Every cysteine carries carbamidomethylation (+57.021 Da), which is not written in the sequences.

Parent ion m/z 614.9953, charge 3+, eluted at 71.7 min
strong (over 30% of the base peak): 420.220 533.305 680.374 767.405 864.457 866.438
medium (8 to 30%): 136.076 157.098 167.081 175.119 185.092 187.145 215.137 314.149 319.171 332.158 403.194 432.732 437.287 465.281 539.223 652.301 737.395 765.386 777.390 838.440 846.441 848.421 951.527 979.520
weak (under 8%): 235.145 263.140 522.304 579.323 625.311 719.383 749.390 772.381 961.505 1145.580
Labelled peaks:
175.119,y(1) +R
319.171,y(3) +GS
420.220,y(4) +T
533.305,y(5) +I
767.405,y(7) +SF
864.457,y(8) +P
432.732,y(8)^2+
215.137,b(2) +TI
465.281,b(4) +LH
522.304,b(5) +G
579.323,b(6) +G
680.374,b(7) +T
737.395,b(8) +G
866.438,b(9) +E
979.520,b(10) +L
403.194,y(4)-17
749.390,y(7)-18
846.441,y(8)-18
719.383,b(8)-18
848.421,b(9)-18
961.505,b(10)-18
187.145,a(2)
437.287,a(4)
838.440,a(9)
951.527,a(10)
157.098,PS-28 internal
167.081,PS-18 internal
185.092,PS internal
314.149,PSF-18 internal
332.158,PSF internal
Match: TILHGGTGELPSFITGSR (confidence 99%)
Chemical formula: C81H131N23O26
Theoretical neutral mass: 1841.9636 Da
Explained intensity: 88%
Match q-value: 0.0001
From protein: Aryl-hydrocarbon-interacting protein-like 1 (Aipl1, Q924K1)
Protein positions: 15-32
Taxon: Mus musculus

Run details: Organisms in this study: Bos taurus and Mus musculus. The peptides come from proteins digested with trypsin. MS/MS on Q Exactive HF, fragmentation by HCD.